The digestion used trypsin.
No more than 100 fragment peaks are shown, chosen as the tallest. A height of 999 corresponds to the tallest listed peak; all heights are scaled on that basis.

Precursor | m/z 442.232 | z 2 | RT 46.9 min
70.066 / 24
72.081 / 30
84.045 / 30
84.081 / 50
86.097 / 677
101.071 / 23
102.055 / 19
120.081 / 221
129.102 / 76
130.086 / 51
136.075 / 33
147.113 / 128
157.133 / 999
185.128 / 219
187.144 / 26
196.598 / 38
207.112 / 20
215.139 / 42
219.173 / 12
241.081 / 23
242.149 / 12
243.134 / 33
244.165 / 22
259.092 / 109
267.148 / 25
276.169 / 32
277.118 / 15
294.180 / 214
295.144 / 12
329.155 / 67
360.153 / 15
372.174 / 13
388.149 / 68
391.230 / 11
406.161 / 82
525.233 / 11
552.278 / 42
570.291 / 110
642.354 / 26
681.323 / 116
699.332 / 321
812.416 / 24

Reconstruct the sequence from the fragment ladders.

The precursor, m/z 442.232 with charge state 2+, has neutral mass 882.449 Da.

y series, read from the C-terminus, beginning at water plus a proton (19.018):
y1 147.113: +128.095 = K
y2 294.180: +147.067 = F
y4 570.291: +276.111 = a gap, perhaps E + F
y5 699.332: +129.041 = E
y6 812.416: +113.084 = L/I
Gap from the last y ion to MH+: 71.04 = A

Putting the steps together: ALE<276.111>FK. This is not a full sequence. L stands for leucine or isoleucine, which have the same mass.

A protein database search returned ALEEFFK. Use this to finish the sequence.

The gap of 276.111 is EF, calculated 276.111.
Its calculated mass is 882.449 Da, and the precursor gives 882.449.

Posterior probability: 0.99
What each peak is: y1 +K 147.113, y2 +F 294.180, y4 +EF 570.291, y5 +E 699.332, y6 +L 812.416, b2 +AL 185.128, y1-18 129.102, y1-17 130.086, y2-18 276.169, y4-18 552.278, y5-18 681.323, a2 157.133, internal LE-28 215.139, internal EE-18 241.081, internal LE 243.134, internal EE 259.092, internal FF-28 267.148, internal EF 277.118, internal FF 295.144, internal LEE 372.174, internal EEF-18 388.149, internal EEF 406.161, imm E-18 84.045, imm K-17 84.081, imm L/I 86.097, imm E 102.055, imm F 120.081